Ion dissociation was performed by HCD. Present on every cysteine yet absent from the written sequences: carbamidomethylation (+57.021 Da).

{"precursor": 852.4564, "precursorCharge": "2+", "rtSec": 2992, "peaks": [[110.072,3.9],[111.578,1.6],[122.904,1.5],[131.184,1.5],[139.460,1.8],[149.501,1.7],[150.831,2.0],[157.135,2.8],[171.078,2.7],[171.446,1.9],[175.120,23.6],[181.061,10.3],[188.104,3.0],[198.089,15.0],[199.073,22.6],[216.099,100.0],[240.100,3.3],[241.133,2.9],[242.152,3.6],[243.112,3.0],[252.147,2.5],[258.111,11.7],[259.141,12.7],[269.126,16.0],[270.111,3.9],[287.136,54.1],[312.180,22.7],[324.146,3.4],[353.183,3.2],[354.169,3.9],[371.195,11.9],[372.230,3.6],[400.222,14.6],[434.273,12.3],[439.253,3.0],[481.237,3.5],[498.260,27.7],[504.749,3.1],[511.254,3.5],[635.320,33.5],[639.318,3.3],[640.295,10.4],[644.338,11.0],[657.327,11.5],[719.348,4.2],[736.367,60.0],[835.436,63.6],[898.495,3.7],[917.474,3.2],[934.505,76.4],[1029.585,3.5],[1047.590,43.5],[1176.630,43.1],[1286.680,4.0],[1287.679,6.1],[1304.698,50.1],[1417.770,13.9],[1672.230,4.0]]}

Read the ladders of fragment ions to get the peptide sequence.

The precursor, m/z 852.4564 with charge state 2+, has neutral mass 1702.898 Da.

Starting from water plus a proton (19.018), the y series reads from the C-terminus:
y1 175.120: +156.102 = R
y2 312.180: +137.060 = H
y3 498.260: +186.080 = W
y4 635.320: +137.060 = H
y5 736.367: +101.047 = T
y6 835.436: +99.069 = V
y7 934.505: +99.069 = V
y8 1047.590: +113.085 = L/I
y9 1176.630: +129.040 = E
y10 1304.698: +128.068 = Q
y11 1417.770: +113.072 = L/I
From the end of the y ladder to the whole peptide (MH+): 286.14 = a gap of unknown composition

b ladder as read from the N-terminus, with a proton (1.007) as the base:
b2 216.099: +215.092 = a gap that may be N + T, or Q + S (this step gives no order)
b3 287.136: +71.037 = A
b4 400.222: +113.086 = L/I
b6 657.327: +257.105 = a gap that may be A + W, or E + Q (this step gives no order)

These steps get as far as [gap 215.092]ALQELVVTHWHR, leaving the gaps open. L stands for leucine or isoleucine, which have the same mass.

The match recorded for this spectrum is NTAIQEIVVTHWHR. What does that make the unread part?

215.092 = NT (calculated 215.091)
Calculated mass 1702.890 Da; observed 1702.898 Da.

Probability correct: 0.99
Ions assigned:
* 110.072 = Imm-H
* 175.120 = y1
* 188.104 = a2
* 198.089 = b2-H2O
* 199.073 = b2-NH3
* 216.099 = b2
* 240.100 = internal-QE-H2O
* 242.152 = internal-IQ
* 258.111 = internal-QE
* 259.141 = a3
* 269.126 = b3-H2O
* 270.111 = b3-NH3
* 287.136 = b3
* 312.180 = y2
* 324.146 = internal-HW
* 353.183 = internal-IQE-H2O
* 371.195 = internal-IQE
* 400.222 = b4
* 481.237 = y3-NH3
* 498.260 = y3
* 511.254 = b5-NH3
* 635.320 = y4
* 639.318 = b6-H2O
* 640.295 = b6-NH3
* 644.338 = y10-NH3++
* 657.327 = b6
* 736.367 = y5
* 835.436 = y6
* 917.474 = y7-NH3
* 934.505 = y7
* 1029.585 = y8-H2O
* 1047.590 = y8
* 1176.630 = y9
* 1286.680 = y10-H2O
* 1287.679 = y10-H2O iso1
* 1304.698 = y10
* 1417.770 = y11